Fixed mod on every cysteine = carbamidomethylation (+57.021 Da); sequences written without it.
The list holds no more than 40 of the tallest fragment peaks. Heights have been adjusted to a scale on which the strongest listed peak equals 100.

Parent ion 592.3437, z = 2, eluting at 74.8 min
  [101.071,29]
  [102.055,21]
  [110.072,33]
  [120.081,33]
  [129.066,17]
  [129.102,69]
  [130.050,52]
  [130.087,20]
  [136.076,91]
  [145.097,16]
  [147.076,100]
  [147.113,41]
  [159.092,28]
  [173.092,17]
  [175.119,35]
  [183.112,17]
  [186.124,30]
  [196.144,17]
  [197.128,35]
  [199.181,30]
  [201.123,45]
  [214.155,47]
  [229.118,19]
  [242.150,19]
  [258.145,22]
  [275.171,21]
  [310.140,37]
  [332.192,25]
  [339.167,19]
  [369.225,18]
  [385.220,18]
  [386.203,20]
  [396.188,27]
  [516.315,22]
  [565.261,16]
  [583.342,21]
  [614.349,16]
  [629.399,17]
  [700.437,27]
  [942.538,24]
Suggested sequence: QLNGAALIQQK
Certainty: about even
Alternatives: QLNGAALLQQK [about even]
Mass alone cannot separate the I and L versions.
Labelled peaks for the first candidate: {"129.102": "y1-H2O", "214.155": "a2", "147.113": "y1", "101.071": "a1", "396.188": "b4-NH3", "700.437": "y6", "942.538": "y9", "516.315": "y4", "258.145": "y2-NH3", "275.171": "y2", "583.342": "precursor-H2O++", "386.203": "y3-NH3", "130.087": "y1-NH3", "242.150": "b2", "339.167": "b3-NH3", "385.220": "y3-H2O", "629.399": "y5"}

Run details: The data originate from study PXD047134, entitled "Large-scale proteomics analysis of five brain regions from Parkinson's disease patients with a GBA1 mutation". Organism(s): Homo sapiens. The sample: material: brain tissue; clinical group: idiopathic Parkinson's disease. Protease: trypsin. Spectra were acquired by HCD fragmentation; the instrument was Q Exactive HF.